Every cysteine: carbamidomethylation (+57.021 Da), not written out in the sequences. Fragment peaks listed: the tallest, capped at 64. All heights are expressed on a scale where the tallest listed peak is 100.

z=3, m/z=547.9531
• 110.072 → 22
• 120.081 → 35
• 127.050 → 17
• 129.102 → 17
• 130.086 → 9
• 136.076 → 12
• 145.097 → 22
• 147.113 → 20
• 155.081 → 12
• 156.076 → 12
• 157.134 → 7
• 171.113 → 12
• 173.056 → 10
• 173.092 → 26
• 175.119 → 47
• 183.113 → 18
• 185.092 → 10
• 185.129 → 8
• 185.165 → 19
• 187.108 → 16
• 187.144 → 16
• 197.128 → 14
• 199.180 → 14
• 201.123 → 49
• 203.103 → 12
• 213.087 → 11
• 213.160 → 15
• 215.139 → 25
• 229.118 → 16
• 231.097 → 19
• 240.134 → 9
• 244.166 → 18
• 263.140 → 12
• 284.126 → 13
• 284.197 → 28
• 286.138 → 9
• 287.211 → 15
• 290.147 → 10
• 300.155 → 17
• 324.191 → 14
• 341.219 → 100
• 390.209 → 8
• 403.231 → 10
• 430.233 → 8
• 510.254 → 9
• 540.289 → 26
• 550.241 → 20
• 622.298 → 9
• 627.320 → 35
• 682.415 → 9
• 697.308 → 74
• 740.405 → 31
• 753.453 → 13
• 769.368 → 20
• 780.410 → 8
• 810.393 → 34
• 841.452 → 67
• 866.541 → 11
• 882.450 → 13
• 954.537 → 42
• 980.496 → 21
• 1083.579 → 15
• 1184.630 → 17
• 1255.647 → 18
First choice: GDLTATELTLSHLDR, confident, 99%
Modified residues: none
Chemical formula: C69H116N20O26
Calculated monoisotopic mass: 1640.8370 Da
Error: +0.3 ppm
Share of listed intensity explained: 26%
Bonds covered: 12 of 14
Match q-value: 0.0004
Observed mass: 1640.837 Da
Order not fixed by the main ion series: G1-D2, T4-A5
Marked peaks:
110.072 → imm H
173.056 → b2
175.119 → y1
286.138 → b3
290.147 → y2
403.231 → y3
540.289 → y4
627.320 → y5
740.405 → y6
841.452 → y7
954.537 → y8
1083.579 → y9
1184.630 → y10

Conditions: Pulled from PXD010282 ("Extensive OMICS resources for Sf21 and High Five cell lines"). Species listed for the study: Spodoptera frugiperda and Trichoplusia ni. Digestion protease: trypsin. Note that fragments of known charge are reported as if singly charged.